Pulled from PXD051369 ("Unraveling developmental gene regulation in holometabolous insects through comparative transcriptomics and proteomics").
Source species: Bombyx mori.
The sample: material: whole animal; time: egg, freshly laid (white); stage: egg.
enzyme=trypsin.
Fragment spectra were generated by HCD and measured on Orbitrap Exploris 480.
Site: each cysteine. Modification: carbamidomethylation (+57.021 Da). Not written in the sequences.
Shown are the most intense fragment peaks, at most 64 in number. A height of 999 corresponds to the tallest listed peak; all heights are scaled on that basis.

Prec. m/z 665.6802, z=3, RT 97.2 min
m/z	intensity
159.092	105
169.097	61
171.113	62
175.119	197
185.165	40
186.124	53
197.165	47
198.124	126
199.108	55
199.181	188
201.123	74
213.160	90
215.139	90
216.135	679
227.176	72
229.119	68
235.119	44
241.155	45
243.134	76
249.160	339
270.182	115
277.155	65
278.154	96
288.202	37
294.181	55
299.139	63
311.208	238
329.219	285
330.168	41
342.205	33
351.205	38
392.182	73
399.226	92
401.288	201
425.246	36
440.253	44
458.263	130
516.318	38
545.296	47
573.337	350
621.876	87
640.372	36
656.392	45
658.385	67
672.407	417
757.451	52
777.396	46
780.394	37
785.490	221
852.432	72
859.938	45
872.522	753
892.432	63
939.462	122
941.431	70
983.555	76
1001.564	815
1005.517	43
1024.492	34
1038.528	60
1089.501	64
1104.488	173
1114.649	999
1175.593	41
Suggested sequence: YLDLLTTHVSPYNTVMK
Confidence in the match: 90%
Formula: C91H143N21O27S | Error: +0.2 ppm | Intensity explained: 10% | Bond coverage: 7 of 16
Annotation: y2 +MK = 278.154, y7 = 852.432, y8 +S = 939.462, y9 +V = 1038.528, y10 +H = 1175.593, y15 2+ = 859.938, b2 +YL = 277.155, b3 +D = 392.182, a2 = 249.160
Likely interfering peptide: SKLESLVGDLIR, charge 2, m/z 665.39; its peaks: y1 = 175.119, b2 = 216.135, y2 = 288.202, b3 = 329.219, y3 = 401.288, b4 = 458.263, y4 = 516.318, b5 = 545.296, y5 = 573.337, y6 = 672.407, b7 = 757.451, y7 = 785.490, y8 = 872.522, y9 = 1001.564, y10 = 1114.649